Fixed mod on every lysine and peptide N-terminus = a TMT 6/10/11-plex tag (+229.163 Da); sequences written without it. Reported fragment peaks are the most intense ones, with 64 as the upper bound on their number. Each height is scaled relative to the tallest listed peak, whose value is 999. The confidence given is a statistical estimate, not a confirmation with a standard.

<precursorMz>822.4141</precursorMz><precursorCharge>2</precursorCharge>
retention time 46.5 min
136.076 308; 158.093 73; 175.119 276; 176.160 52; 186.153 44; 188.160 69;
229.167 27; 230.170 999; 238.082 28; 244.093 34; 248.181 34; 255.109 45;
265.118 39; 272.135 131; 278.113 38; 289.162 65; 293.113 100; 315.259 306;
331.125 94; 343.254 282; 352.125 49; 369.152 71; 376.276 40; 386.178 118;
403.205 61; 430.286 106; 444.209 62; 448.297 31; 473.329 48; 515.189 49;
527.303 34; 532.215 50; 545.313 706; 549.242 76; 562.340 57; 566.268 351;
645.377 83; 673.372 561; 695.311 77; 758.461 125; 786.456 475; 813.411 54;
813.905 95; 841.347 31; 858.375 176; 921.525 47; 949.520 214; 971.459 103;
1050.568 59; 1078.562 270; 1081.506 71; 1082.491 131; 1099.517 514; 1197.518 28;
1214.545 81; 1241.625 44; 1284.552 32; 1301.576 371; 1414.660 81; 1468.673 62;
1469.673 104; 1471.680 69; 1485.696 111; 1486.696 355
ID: ISDQIYEYNNR
Confidence in the match: 0.99
Runners-up: n/a
PTMs: only the fixed ones | Molecular formula: C69[13C]4H111N18[15N]O24 | Theoretical neutral mass: 1642.8154 Da | Precursor error: -1.1 ppm | Matched intensity: 84% | Bonds covered: 10 of 10 | From protein: Neprilysin-like 21 (Nepl21, Q9Y136) | Location: 310-320 | Organism: Drosophila melanogaster | Neutral mass: 1642.814 Da | Stretches of unproven order: none
Ions assigned: 230.170 is intact tag, 545.313 is b_3, 673.372 is b_4, 1099.517 is y_8, 786.456 is b_5, 1301.576 is y_10, 566.268 is y_4, 136.076 is immonium Y, 315.259 is a_1, 343.254 is b_1, 175.119 is y_1, 1078.562 is b_7, 949.520 is b_6, 858.375 is y_6, 1082.491 is y_8-NH3, 272.135 is y_2-NH3, 758.461 is a_5, 386.178 is y_3-NH3, 430.286 is b_2, 971.459 is y_7, 293.113 is int(YE), 813.905 is parent-NH3(2+), 331.125 is int(SDQ), 645.377 is a_4, 1214.545 is y_9, 695.311 is y_5, 549.242 is y_4-NH3, 158.093 is y_1-NH3, 1081.506 is y_8-H2O, 289.162 is y_2, 444.209 is int(SDQI), 403.205 is y_3, 1050.568 is a_7, 813.411 is parent-H2O(2+), 921.525 is a_6, 1241.625 is b_8, 265.118 is int(YE-CO), 278.113 is int(YN), 527.303 is b_3-H2O, 244.093 is int(DQ), 1284.552 is y_10-NH3, 841.347 is y_6-NH3, 1197.518 is y_9-NH3

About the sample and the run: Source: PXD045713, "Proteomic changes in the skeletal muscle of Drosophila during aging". The analysed material came from Drosophila melanogaster. Experimental condition: run type: fraction series; strain: w1118; material: thorax (skeletal muscle), male; mixed conditions: age 1 week and 8 weeks; fraction: 14. The peptides result from digestion with trypsin. These are HCD spectra acquired on Orbitrap Fusion.